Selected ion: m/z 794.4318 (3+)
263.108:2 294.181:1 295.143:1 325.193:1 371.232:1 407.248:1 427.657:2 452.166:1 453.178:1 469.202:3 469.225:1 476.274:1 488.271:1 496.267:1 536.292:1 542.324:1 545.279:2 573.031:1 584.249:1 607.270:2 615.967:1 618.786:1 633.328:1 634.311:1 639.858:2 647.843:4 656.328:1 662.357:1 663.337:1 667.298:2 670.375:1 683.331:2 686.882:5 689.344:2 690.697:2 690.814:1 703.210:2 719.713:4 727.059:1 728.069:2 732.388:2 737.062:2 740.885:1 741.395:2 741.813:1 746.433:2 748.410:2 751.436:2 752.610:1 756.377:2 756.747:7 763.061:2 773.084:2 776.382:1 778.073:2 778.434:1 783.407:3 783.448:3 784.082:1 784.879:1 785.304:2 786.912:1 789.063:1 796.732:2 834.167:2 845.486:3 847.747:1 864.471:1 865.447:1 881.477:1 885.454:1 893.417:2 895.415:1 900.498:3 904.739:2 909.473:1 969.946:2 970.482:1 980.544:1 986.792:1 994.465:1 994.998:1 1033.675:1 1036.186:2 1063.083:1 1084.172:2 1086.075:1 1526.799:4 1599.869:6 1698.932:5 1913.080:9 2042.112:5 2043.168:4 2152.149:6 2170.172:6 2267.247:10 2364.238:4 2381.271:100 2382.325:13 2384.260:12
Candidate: NPQELTVVQGEVLEVLDQSKR
How sure: firm, 99%
Calculated mass: 2380.2598 Da | Error: +5.8 ppm | Share of listed intensity explained: 50% | Bonds covered: 11 of 20 | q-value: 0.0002 | Organism: Bos taurus | Neutral mass: 2380.274 Da
Peak assignments: y5 (633.328) | y7 (845.486) | y12²⁺ (686.882) | y14 (1599.869) | y15 (1698.932) | y16²⁺ (900.498) | y17 (1913.080) | y18 (2042.112) | y19 (2170.172) | y20 (2267.247) | b4 (469.202) | b6 (683.331) | b8 (881.477) | y19-H2O (2152.149) | p (2381.271)

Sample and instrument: Sample: Bos taurus. Digestion enzyme: trypsin. MS used: timsTOF Pro.